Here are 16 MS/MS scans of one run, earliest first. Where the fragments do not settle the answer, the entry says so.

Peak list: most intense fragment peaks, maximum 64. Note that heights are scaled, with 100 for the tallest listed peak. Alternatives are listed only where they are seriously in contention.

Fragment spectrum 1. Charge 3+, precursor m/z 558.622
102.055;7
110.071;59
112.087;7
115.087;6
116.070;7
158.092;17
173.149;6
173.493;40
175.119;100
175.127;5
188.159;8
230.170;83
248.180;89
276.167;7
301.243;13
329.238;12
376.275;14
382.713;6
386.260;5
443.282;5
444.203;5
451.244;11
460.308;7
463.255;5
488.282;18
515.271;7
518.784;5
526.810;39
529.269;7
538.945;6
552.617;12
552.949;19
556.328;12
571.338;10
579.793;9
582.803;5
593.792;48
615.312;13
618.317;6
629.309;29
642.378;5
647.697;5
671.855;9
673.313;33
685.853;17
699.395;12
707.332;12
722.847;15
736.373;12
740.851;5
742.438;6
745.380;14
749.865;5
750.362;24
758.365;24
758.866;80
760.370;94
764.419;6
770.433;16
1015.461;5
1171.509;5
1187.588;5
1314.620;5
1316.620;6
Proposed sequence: no confident match
Precursor neutral mass: 1672.844 Da

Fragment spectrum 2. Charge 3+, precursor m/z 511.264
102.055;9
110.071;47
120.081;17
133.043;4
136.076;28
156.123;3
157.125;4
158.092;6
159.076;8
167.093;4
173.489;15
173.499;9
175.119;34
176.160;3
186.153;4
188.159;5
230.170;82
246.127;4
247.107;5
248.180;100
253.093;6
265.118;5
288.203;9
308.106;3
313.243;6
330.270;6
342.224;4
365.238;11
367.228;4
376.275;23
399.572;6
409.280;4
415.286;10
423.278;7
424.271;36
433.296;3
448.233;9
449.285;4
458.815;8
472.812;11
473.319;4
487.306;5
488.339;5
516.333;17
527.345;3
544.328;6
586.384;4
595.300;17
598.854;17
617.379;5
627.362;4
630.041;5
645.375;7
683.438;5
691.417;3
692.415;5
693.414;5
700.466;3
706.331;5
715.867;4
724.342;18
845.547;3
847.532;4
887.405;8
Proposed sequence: TGK[TMT6plex]EYEFC[Carbamidomethyl]IR (confidence 99%)
Precursor neutral mass: 1530.770 Da
Ion assignments: 175.119 (y1) | 288.203 (y2) | 448.233 (y3) | 595.300 (y4) | 724.342 (y5) | 887.405 (y6) | 715.867 (y9(2+)) | 159.076 (b2) | 516.333 (b3) | 645.375 (b4) | 158.092 (y1-17) | 706.331 (y5-18) | 627.362 (b4-18) | 488.339 (a3) | 617.379 (a4) | 544.328 (int GK[TMT6plex]E) | 102.055 (imm E) | 120.081 (imm F) | 133.043 (imm C(cam)) | 136.076 (imm Y) | 230.170 (intact tag)

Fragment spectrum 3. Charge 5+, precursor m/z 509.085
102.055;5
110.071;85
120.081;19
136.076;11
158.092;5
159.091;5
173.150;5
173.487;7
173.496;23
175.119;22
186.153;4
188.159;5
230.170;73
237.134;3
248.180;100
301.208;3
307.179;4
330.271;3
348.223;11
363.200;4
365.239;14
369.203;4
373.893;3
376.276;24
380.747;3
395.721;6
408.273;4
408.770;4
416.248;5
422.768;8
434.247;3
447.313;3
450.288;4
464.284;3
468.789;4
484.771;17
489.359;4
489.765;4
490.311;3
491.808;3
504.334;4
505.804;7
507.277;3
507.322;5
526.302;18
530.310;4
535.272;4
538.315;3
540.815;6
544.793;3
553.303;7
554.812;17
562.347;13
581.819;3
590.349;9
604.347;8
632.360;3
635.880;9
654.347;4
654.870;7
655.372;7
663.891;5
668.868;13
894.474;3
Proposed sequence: [TMT6plex]-WYK[TMT6plex]DGVEVHTGDK[TMT6plex]YR selected as M+1 (confidence 99%)
Precursor neutral mass: 2540.389 Da (M+1 peak)
Ion assignments: 175.119 (y1) | 348.223 (y3(2+)) | 434.247 (y5(2+)) | 484.771 (y6(2+)) | 553.303 (y7(2+)) | 369.203 (y7(3+)) | 416.248 (b1) | 468.789 (b3(2+)) | 526.302 (b4(2+)) | 554.812 (b5(2+)) | 604.347 (b6(2+)) | 668.868 (b7(2+)) | 158.092 (y1-17) | 544.793 (y7-17(2+)) | 530.310 (int K[TMT6plex]DG) | 102.055 (imm E) | 110.071 (imm H) | 136.076 (imm Y) | 159.091 (imm W) | 230.170 (intact tag)

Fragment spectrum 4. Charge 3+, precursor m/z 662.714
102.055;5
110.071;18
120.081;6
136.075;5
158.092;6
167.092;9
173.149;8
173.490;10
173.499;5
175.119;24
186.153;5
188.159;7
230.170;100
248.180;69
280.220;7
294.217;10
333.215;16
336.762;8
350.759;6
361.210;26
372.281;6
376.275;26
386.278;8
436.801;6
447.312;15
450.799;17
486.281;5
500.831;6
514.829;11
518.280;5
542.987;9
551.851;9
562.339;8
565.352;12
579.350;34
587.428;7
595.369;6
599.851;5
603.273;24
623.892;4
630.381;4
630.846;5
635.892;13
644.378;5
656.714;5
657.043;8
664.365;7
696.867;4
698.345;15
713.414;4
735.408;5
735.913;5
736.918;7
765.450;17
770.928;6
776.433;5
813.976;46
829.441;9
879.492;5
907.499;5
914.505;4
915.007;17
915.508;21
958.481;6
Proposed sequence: [TMT6plex]-K[TMT6plex]LAEQELIETSE[Dehydrated]R (confidence 35%) / [TMT6plex]-K[TMT6plex]LAEQELIE[Dehydrated]TSER (confidence 35%) / [TMT6plex]-K[TMT6plex]LAEQELIETS[Dehydrated]ER (confidence 10%) / [TMT6plex]-K[TMT6plex]LAEQELIET[Dehydrated]SER (confidence 10%)
Positional isomers that this scan does not fully resolve.
Precursor neutral mass: 1985.120 Da
Ion assignments under the best match: 175.119 (y1) | 603.273 (y5) | 829.441 (y7) | 958.481 (y8) | 587.428 (b1) | 294.217 (b1(2+)) | 350.759 (b2(2+)) | 386.278 (b3(2+)) | 450.799 (b4(2+)) | 514.829 (b5(2+)) | 579.350 (b6(2+)) | 635.892 (b7(2+)) | 158.092 (y1-17) | 698.345 (y6-18) | 656.714 (p-18(3+)) | 657.043 (p-17(3+)) | 102.055 (imm E) | 230.170 (intact tag)

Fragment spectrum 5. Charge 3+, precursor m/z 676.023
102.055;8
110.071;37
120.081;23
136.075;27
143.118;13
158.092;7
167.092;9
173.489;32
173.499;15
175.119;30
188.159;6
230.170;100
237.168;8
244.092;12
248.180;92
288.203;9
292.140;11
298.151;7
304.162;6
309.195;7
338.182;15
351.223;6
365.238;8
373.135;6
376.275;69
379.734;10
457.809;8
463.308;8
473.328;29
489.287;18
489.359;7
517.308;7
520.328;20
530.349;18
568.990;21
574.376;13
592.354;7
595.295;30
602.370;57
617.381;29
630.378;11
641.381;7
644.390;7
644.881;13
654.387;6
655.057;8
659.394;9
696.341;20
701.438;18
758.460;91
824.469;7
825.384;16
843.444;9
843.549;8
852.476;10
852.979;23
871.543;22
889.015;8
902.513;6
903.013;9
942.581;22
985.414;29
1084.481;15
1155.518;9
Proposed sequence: [TMT6plex]-TTGLVGLAVC[Carbamidomethyl]ETPH[Carbamidomethyl]ER (confidence 75%)
Precursor neutral mass: 2025.047 Da
Ion assignments: 175.119 (y1) | 304.162 (y2) | 595.295 (y4) | 298.151 (y4(2+)) | 696.341 (y5) | 825.384 (y6) | 985.414 (y7) | 1084.481 (y8) | 1155.518 (y9) | 489.287 (b3) | 602.370 (b4) | 701.438 (b5) | 758.460 (b6) | 871.543 (b7) | 942.581 (b8) | 158.092 (y1-17) | 574.376 (a4) | 843.549 (a7) | 102.055 (imm E) | 110.071 (imm H) | 230.170 (intact tag)

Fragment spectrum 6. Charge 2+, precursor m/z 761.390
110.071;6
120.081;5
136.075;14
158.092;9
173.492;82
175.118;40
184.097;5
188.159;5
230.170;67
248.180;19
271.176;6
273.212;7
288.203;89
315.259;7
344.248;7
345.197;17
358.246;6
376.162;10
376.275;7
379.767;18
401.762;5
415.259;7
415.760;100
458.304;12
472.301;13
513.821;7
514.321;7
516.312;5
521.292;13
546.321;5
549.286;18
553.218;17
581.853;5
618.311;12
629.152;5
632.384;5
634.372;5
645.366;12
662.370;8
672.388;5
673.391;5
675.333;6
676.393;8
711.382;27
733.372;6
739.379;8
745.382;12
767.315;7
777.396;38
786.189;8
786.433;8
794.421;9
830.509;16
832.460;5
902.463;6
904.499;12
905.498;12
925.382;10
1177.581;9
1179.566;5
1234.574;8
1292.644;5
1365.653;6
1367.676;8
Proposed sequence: [TMT6plex]-DGFIDK[Succinyl]NDLR (confidence 90%)
Precursor neutral mass: 1520.765 Da
Ion assignments: 175.118 (y1) | 288.203 (y2) | 745.382 (y5) | 1177.581 (y9) | 345.197 (b1) | 549.286 (b3) | 662.370 (b4) | 777.396 (b5) | 1234.574 (b8) | 158.092 (y1-17) | 271.176 (y2-17) | 521.292 (a3) | 634.372 (a4) | 120.081 (imm F) | 230.170 (intact tag)

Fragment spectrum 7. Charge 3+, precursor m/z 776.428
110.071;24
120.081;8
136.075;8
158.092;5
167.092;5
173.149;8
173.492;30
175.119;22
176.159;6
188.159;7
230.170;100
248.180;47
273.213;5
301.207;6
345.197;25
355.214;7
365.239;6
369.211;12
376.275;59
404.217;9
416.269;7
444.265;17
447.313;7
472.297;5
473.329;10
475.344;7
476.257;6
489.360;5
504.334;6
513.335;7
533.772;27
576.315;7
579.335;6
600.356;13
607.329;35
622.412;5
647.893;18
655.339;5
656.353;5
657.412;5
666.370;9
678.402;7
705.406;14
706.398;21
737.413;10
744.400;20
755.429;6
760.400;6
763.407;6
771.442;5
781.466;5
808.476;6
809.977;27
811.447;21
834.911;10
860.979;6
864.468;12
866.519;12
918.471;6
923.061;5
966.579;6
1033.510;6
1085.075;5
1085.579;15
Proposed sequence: [TMT6plex]-DVYVPDDK[TMT6plex]EE[Carbamidomethyl]FVK[TMT6plex] (confidence 90%)
Precursor neutral mass: 2326.262 Da
Ion assignments: 376.275 (y1) | 475.344 (y2) | 622.412 (y3) | 808.476 (y4) | 647.893 (y6(2+)) | 705.406 (y7(2+)) | 811.447 (y9(2+)) | 860.979 (y10(2+)) | 345.197 (b1) | 444.265 (b2) | 607.329 (b3) | 706.398 (b4) | 918.471 (b6) | 1033.510 (b7) | 760.400 (b9(2+)) | 416.269 (a2) | 579.335 (a3) | 678.402 (a4) | 120.081 (imm F) | 136.075 (imm Y) | 230.170 (intact tag)

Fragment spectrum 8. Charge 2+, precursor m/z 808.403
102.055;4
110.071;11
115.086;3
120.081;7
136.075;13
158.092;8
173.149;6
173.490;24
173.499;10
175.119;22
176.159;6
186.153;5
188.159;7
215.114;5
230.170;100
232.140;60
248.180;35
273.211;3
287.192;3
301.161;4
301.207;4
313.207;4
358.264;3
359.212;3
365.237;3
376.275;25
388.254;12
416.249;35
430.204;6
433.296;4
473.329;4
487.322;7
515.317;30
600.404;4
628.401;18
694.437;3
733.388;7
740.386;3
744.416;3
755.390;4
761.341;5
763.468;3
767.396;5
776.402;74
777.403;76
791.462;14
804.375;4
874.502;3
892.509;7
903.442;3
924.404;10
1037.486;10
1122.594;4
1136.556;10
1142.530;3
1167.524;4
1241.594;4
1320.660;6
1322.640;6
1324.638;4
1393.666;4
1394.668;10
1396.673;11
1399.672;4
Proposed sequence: [TMT6plex]-WVIYTTEM[Oxidation]N[Deamidated]GR (confidence 99%)
Precursor neutral mass: 1614.791 Da
Ion assignments: 175.119 (y1) | 232.140 (y2) | 416.249 (b1) | 515.317 (b2) | 628.401 (b3) | 791.462 (b4) | 892.509 (b5) | 1122.594 (b7) | 158.092 (y1-17) | 215.114 (y2-17) | 430.204 (y4-64) | 761.341 (y7-64) | 924.404 (y8-64) | 1037.486 (y9-64) | 1136.556 (y10-64) | 874.502 (b5-18) | 1320.660 (b9-64) | 388.254 (a1) | 487.322 (a2) | 600.404 (a3) | 763.468 (a4) | 776.402 (p-64(2+)) | 102.055 (imm E) | 136.075 (imm Y) | 230.170 (intact tag)

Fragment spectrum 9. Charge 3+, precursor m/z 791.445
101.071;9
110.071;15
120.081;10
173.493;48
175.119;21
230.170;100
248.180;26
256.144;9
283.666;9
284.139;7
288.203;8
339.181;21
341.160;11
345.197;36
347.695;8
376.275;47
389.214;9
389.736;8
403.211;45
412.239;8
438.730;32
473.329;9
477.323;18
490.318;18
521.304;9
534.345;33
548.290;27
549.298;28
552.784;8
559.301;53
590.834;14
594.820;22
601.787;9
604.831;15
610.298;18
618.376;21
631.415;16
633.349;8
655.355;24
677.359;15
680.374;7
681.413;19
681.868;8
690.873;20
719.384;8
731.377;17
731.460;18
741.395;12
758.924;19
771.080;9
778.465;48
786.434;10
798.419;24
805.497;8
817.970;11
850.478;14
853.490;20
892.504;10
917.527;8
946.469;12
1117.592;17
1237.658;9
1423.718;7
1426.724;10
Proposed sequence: [TMT6plex]-RQFAAQAN[Deamidated]AIGPWIQNK[TMT6plex] (confidence 35%)
Precursor neutral mass: 2371.313 Da
Ion assignments: 376.275 (y1) | 490.318 (y2) | 618.376 (y3) | 731.460 (y4) | 1117.592 (b8) | 559.301 (b8(2+)) | 594.820 (b9(2+)) | 341.160 (int GPW) | 101.071 (imm Q) | 120.081 (imm F) | 230.170 (intact tag)

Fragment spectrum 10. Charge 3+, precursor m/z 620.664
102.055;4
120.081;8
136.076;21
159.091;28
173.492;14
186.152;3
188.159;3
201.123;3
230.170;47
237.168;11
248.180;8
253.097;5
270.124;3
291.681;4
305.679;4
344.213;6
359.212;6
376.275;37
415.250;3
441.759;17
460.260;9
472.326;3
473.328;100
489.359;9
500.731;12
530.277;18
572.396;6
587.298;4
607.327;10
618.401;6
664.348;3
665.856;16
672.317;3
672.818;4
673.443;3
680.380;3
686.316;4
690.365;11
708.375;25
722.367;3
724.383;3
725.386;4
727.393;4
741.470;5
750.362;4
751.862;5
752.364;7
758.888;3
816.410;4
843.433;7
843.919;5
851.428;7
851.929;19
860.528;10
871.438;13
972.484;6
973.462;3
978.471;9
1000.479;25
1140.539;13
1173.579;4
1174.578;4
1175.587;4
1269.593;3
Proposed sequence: [TMT6plex]-NADGYIDLEELK[TMT6plex] plus a sodium ion in place of a proton (+21.982 Da), site not determined (confidence 90%)
Precursor neutral mass: 1858.970 Da
Ion assignments: 376.275 (y1) | 489.359 (y2) | 618.401 (y3) | 860.528 (y5) | 665.856 (y9(2+)) | 758.888 (y11(2+)) | 344.213 (b1) | 415.250 (b2) | 530.277 (b3) | 587.298 (b4) | 750.362 (b5) | 722.367 (a5) | 102.055 (imm E) | 136.076 (imm Y) | 230.170 (intact tag)

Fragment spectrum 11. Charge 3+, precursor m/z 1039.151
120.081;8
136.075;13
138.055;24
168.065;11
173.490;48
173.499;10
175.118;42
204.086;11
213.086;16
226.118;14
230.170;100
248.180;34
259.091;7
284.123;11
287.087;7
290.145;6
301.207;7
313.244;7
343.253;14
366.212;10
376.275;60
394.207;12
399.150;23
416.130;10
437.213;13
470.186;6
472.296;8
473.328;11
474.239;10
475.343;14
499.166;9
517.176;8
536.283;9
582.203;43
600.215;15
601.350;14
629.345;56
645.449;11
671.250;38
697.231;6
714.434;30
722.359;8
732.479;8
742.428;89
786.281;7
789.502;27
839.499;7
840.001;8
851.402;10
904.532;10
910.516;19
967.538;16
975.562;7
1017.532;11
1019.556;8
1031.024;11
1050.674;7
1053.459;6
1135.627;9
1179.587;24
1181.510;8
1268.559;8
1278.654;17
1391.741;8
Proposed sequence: [TMT6plex]-GNK[Succinyl]IPAGPAPDADAAGDSGASDEWVFDR (confidence 90%)
Precursor neutral mass: 3114.431 Da
Ion assignments: 175.118 (y1) | 290.145 (y2) | 437.213 (y3) | 536.283 (y4) | 722.359 (y5) | 851.402 (y6) | 1053.459 (y8) | 1181.510 (y10) | 1268.559 (y11) | 629.345 (b3) | 742.428 (b4) | 910.516 (b6) | 967.538 (b7) | 1135.627 (b9) | 601.350 (a3) | 714.434 (a4) | 226.118 (int PAG) | 284.123 (int APD) | 394.207 (int PAGPA) | 399.150 (int PDAD) | 470.186 (int PDADA) | 120.081 (imm F) | 230.170 (intact tag)

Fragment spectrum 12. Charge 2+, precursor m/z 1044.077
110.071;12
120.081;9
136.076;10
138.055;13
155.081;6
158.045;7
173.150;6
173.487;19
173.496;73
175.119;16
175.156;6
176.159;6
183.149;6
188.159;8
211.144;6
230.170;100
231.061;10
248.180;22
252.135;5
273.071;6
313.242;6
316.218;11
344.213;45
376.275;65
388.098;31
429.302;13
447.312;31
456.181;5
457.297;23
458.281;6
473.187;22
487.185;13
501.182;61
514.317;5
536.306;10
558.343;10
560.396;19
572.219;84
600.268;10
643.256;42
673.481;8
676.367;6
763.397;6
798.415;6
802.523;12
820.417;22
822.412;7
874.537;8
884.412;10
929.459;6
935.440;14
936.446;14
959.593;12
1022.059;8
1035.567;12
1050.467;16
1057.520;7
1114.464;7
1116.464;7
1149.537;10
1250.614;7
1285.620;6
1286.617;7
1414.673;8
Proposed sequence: [TMT6plex]-NLTE[Dehydrated]EMAGLDEIIAK[TMT6plex] (confidence 45%) / [TMT6plex]-NLTEE[Dehydrated]MAGLDEIIAK[TMT6plex] (confidence 45%)
Positional isomers that this scan does not fully resolve.
Precursor neutral mass: 2086.139 Da
Ion assignments under the best match: 376.275 (y1) | 447.312 (y2) | 560.396 (y3) | 673.481 (y4) | 802.523 (y5) | 344.213 (b1) | 457.297 (b2) | 558.343 (b3) | 798.415 (b5) | 929.459 (b6) | 1057.520 (b8) | 1285.620 (b10) | 1414.673 (b11) | 316.218 (a1) | 429.302 (a2) | 1035.567 (p-17(2+)) | 230.170 (intact tag) | 1286.617 (b10 isotope)

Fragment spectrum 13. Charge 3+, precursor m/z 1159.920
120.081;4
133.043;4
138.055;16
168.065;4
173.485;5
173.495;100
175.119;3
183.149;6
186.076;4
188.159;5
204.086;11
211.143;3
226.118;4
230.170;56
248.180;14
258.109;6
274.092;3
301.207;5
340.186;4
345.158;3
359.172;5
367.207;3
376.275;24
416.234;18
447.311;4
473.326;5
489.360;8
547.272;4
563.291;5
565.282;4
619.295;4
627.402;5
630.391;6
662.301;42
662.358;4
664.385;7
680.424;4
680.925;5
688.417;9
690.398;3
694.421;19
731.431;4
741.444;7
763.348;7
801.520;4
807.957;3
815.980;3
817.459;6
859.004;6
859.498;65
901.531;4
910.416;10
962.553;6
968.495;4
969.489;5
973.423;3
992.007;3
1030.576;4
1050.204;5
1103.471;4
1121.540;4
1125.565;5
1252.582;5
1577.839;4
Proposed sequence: [TMT6plex]-ADMN[Deamidated]TFPNFTFEDPK[TMT6plex]FEAVEK[TMT6plex]PQS (confidence 90%)
Precursor neutral mass: 3476.738 Da
Ion assignments: 688.417 (y4) | 817.459 (y5) | 859.498 (y11(2+)) | 301.207 (b1) | 416.234 (b2) | 547.272 (b3) | 662.301 (b4) | 763.348 (b5) | 910.416 (b6) | 359.172 (int FPN) | 731.431 (int PK[TMT6plex]FE) | 901.531 (int PK[TMT6plex]FEAV) | 120.081 (imm F) | 230.170 (intact tag)

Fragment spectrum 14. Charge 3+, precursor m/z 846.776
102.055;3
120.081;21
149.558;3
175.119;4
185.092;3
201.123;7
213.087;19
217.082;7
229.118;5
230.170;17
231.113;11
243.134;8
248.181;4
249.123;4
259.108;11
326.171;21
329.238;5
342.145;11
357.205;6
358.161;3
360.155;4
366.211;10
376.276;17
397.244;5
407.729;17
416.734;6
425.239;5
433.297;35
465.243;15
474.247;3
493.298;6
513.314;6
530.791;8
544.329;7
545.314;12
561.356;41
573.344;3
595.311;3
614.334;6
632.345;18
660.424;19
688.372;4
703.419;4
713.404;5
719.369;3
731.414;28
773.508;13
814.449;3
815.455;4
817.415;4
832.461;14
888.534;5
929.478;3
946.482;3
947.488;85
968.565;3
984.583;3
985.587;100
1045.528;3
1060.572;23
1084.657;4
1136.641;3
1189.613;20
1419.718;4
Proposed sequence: [TMT6plex]-TLEN[Deamidated]ELDELDPDNALLPAGLR (confidence 50%)
Precursor neutral mass: 2537.306 Da
Ion assignments: 175.119 (y1) | 513.314 (y5) | 1136.641 (y11) | 573.344 (b3) | 688.372 (b4) | 817.415 (b5) | 1045.528 (b7) | 102.055 (imm E) | 230.170 (intact tag)

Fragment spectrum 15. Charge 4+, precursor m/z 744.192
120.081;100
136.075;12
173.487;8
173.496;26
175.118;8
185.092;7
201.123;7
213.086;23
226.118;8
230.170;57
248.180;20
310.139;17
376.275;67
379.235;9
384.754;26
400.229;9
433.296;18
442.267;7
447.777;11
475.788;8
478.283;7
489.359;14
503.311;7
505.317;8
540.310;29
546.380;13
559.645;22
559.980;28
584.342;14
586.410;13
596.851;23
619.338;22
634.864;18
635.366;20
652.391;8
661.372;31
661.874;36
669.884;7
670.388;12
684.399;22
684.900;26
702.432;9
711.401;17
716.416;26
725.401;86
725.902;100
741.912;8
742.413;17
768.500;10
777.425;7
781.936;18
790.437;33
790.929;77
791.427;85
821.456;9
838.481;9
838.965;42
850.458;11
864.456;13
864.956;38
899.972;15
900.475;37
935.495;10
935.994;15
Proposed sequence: [TMT6plex]-K[TMT6plex]AVFN[Deamidated]GLNQMIVVELGTNPLK[TMT6plex] (confidence 55%) / [TMT6plex]-K[TMT6plex]AVFNGLN[Deamidated]QMIVVELGTNPLK[TMT6plex] (confidence 5%)
Positional isomers that this scan does not fully resolve.
Precursor neutral mass: 2972.739 Da
Ion assignments under the best match: 376.275 (y1) | 489.359 (y2) | 586.410 (y3) | 652.391 (b8(2+)) | 716.416 (b9(2+)) | 781.936 (b10(2+)) | 838.481 (b11(2+)) | 120.081 (imm F) | 230.170 (intact tag)

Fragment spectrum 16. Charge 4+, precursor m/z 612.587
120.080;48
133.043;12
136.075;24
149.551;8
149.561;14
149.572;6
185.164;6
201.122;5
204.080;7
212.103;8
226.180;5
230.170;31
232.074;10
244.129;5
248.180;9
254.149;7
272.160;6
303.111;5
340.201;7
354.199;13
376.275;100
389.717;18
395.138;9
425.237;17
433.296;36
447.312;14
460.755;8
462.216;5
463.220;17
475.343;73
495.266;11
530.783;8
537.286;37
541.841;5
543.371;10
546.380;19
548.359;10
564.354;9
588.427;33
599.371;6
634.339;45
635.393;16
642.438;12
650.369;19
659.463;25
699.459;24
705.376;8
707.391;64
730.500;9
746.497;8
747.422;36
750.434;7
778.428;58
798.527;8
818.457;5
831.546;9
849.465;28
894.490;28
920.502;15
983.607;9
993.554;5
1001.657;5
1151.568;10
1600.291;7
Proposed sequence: [TMT6plex]-SYGIGAAAC[Carbamidomethyl]AYMGLTAALVK[TMT6plex] selected as M+1 (confidence 99%)
Precursor neutral mass: 2446.319 Da (M+1 peak)
Ion assignments: 376.275 (y1) | 475.343 (y2) | 588.427 (y3) | 659.463 (y4) | 730.500 (y5) | 831.546 (y6) | 1001.657 (y8) | 537.286 (b3) | 650.369 (b4) | 707.391 (b5) | 778.428 (b6) | 849.465 (b7) | 920.502 (b8) | 1151.568 (b10) | 642.438 (y4-17) | 750.434 (a6) | 204.080 (int AC[Carbamidomethyl]-28) | 232.074 (int AC[Carbamidomethyl]) | 244.129 (int TAA) | 254.149 (int GLT-18) | 272.160 (int GLT) | 303.111 (int AAC[Carbamidomethyl]) | 395.138 (int C[Carbamidomethyl]AY) | 133.043 (imm C(cam)) | 136.075 (imm Y) | 230.170 (intact tag)

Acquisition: The sample was prepared from Sus scrofa domesticus. Experimental condition: strain: Large White; material: myocardial tissue. The enzyme used for digestion was trypsin. The measurements used Orbitrap Fusion as the mass spectrometer and HCD for fragmentation.